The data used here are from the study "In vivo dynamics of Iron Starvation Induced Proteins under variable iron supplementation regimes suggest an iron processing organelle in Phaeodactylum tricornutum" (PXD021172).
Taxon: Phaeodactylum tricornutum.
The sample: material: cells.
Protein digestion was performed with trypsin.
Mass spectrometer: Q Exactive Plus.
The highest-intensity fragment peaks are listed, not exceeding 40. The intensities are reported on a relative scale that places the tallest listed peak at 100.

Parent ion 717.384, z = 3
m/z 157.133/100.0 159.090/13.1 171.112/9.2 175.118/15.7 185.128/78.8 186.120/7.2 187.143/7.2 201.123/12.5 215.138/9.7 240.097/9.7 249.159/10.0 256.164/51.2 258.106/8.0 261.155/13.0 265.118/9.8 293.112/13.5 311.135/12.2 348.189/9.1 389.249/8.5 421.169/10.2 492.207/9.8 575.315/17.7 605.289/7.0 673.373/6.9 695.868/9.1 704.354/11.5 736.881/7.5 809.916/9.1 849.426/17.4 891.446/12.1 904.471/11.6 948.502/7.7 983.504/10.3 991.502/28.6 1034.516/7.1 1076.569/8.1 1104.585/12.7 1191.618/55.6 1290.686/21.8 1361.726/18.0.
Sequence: AIALYEQAVSLSSLEGEKNK
Posterior probability: 0.99
Chemical formula: C94H156N24O33
Matched intensity: 80%
Bond coverage: 14 of 19
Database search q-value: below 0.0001
Protein match: Uncharacterized protein (PHATR_46709, B5Y3J3)
Position in protein: 113-132
Precursor neutral mass: 2149.130 Da
Fragment assignments: 261.16 y2, 389.25 y3, 575.32 y5, 704.35 y6, 904.47 y8, 991.50 y9, 1104.59 y10, 1191.62 y11, 1290.69 y12, 1361.73 y13, 809.92 y15^2+, 891.45 y16^2+, 983.50 y18^2+, 185.13 b2, 256.16 b3, 736.88 y14-NH3^2+, 157.13 a2, 171.11 AV internal, 201.12 SL internal, 240.10 EQ-H2O internal, 258.11 EQ internal, 265.12 YE-CO internal, 293.11 YE internal, 348.19 ALY internal, 421.17 YEQ internal, 492.21 YEQA internal